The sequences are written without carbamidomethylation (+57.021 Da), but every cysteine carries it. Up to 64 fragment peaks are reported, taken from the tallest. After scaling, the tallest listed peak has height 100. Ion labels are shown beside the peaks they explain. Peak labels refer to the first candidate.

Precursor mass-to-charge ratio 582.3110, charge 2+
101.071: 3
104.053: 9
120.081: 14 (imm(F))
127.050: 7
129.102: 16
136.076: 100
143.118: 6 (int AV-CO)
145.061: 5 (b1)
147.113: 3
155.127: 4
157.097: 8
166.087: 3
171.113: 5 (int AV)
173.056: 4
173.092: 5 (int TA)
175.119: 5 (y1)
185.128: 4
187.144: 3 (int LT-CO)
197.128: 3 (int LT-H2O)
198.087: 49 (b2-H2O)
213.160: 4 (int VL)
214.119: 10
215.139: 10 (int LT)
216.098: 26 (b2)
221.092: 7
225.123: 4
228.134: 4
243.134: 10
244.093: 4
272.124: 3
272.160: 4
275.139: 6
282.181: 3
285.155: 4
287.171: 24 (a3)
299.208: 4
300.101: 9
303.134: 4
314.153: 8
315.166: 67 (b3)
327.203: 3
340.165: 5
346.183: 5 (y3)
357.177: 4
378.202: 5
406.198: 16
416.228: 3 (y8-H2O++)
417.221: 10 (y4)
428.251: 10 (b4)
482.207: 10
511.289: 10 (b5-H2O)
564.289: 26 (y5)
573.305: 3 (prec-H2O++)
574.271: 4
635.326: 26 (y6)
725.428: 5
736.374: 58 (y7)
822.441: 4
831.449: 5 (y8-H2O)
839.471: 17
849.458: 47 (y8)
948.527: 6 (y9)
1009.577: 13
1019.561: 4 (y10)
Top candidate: (carb)-TAVLTAFANGR - 0.99
Elemental formula: C50H82N16O16; Calculated monoisotopic mass: 1162.6095 Da; Explained intensity: 57%; Observed mass: 1162.607 Da

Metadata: Species sampled: Homo sapiens. The sample: material: cells; strain: 143B.TK- and its rho0 derivative (mixed); method: SILAC labelling, Q Exactive; silac mix: rho0 cells versus parental 143B.TK- cells. Digestion enzyme: trypsin. The technique used to fragment the peptides was HCD.